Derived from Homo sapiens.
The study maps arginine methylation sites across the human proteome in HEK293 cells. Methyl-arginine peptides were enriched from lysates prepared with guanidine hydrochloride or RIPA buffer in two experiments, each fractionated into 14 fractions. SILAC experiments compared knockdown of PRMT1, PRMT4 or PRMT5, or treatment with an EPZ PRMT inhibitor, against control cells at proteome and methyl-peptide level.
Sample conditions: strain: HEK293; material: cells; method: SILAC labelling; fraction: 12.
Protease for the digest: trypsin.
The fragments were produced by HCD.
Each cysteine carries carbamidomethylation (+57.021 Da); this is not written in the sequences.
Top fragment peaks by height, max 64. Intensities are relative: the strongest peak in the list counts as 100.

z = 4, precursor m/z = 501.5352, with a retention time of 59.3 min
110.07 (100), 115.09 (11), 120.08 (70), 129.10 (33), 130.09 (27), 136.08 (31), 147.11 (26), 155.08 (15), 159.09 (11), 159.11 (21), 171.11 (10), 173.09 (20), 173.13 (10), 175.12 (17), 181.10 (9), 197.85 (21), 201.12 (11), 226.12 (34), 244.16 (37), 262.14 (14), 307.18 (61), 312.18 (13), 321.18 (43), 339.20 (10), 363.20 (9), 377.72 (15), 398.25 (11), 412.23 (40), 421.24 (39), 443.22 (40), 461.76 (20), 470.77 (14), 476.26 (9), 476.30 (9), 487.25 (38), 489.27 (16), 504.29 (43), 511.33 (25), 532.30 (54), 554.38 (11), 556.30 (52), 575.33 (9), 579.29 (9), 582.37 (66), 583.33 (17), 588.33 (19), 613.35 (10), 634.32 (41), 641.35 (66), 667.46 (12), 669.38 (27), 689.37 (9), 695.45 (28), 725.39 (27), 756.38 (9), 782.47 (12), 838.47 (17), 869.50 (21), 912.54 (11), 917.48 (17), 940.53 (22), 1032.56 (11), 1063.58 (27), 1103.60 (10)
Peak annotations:
immonium H	110.07
immonium F	120.08
y1-H2O	129.10
y1-NH3	130.09
y1	147.11
int LS-CO	173.13
int LS	201.12
int PQ	226.12
y2	262.14
b5-H2O^2	312.18
b5^2	321.18
int PQI	339.20
y6^2	363.20
b6^2	377.72
b7-H2O^2	412.23
b7^2	421.24
b8-H2O^2	461.76
b8^2	470.77
int PQIH	476.26
a4	476.30
y4	489.27
b4	504.29
y9^2	532.30
int PQIHV	575.33
b10^2	583.33
y5	588.33
a5	613.35
b5	641.35
int PQIHVN	689.37
y6	725.39
y7	838.47
a8	912.54
b8	940.53
y9	1063.58
Candidate: SRIFHLSVPQIHVNLDK (near certain)
Chemical formula: C91H147N27O24
Calculated mass: 2002.1112 Da
Precursor mass error: +0.2 ppm
Share of listed intensity explained: 56%
Protein match: A-kinase anchor protein 11 (AKAP11, Q9UKA4)
Residues: 1630-1646
Species: Homo sapiens
Neutral mass: 2002.112 Da